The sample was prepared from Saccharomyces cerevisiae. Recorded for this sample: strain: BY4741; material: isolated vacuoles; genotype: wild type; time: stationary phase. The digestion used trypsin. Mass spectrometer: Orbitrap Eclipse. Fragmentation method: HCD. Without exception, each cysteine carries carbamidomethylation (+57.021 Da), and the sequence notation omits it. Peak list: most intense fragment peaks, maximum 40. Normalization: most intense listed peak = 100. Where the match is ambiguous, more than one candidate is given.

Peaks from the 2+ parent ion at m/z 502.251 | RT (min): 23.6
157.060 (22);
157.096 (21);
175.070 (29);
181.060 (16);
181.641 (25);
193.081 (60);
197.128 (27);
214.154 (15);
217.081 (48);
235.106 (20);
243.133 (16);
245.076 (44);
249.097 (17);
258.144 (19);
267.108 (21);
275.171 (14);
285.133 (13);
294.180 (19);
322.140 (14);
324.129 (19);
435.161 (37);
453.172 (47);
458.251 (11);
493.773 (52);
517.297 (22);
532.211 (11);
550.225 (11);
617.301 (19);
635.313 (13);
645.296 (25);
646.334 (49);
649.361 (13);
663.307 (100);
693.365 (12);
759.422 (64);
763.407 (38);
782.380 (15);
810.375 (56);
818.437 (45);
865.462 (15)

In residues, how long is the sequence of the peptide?
A total of 8 residues.

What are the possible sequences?
DELEELQK
How sure: 0.99

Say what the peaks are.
[(217.081, "a2"), (245.076, "b2"), (258.144, "y2-NH3"), (275.171, "y2"), (517.297, "y4"), (646.334, "y5"), (759.422, "y6")]

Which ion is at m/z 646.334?
Assignment for m/z 646.334: y5, i.e. the last 5 residues (EELQK), charge 1+.

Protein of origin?
Probable glucose transporter HXT5 (HXT5, P38695), residues 62 to 69.